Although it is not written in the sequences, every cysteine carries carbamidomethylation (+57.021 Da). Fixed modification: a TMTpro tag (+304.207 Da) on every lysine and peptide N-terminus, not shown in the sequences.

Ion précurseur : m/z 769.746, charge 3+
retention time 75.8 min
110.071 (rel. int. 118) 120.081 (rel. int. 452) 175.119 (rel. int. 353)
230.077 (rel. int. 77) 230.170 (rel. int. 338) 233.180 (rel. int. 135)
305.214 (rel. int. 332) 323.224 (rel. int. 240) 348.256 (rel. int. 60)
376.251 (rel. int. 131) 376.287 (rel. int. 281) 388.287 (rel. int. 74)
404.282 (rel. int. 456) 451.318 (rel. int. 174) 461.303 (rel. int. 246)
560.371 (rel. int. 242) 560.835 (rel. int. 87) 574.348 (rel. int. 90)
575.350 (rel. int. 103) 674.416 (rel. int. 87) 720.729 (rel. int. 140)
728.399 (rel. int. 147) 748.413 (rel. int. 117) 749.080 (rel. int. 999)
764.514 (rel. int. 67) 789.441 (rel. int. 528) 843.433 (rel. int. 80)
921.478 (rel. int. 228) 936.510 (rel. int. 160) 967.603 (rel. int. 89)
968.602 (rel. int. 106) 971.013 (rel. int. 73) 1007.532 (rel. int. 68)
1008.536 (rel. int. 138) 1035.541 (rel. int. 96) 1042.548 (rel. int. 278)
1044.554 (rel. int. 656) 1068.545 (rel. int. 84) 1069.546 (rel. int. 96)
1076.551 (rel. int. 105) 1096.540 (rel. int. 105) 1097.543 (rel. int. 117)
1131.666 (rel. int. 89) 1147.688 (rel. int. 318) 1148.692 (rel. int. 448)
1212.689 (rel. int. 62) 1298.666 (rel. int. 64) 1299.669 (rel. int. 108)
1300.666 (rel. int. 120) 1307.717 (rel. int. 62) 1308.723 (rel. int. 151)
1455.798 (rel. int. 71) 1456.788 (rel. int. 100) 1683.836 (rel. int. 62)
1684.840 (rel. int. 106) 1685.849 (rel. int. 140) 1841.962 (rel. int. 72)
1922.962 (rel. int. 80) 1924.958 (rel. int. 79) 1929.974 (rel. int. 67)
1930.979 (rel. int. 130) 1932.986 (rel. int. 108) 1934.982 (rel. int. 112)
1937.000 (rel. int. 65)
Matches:
- VGVNDFCPM[Oxidation]GFGVKR	secure
Modifications: oxidation on M9
Monoisotopic mass: 2306.2161 Da
Matched intensity: 42%
Cleavages seen: 9 of 14
From protein: Biglycan (BGN, P21810)
Location: 315-329
Taxon: Homo sapiens
Stretches of unproven order: P8-M9, G10-K14
Assigned peaks:
175.119,y1
967.603,y6
404.282,b1
461.303,b2
560.371,b3
674.416,b4
789.441,b5
936.510,b6
1096.540,b7
1147.688,y8-CH4SO
1307.717,y9-CH4SO
376.287,a1
1068.545,a7
748.413,parent-CH4SO+++
120.081,imm F
305.214,tag ion
968.602,y6 M+1
1069.546,a7 M+1
1097.543,b7 M+1
1148.692,y8-CH4SO M+1

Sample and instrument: The sample was prepared from Homo sapiens. Digest: trypsin. Instrument used: Orbitrap Exploris 480. Fragmentation used: HCD.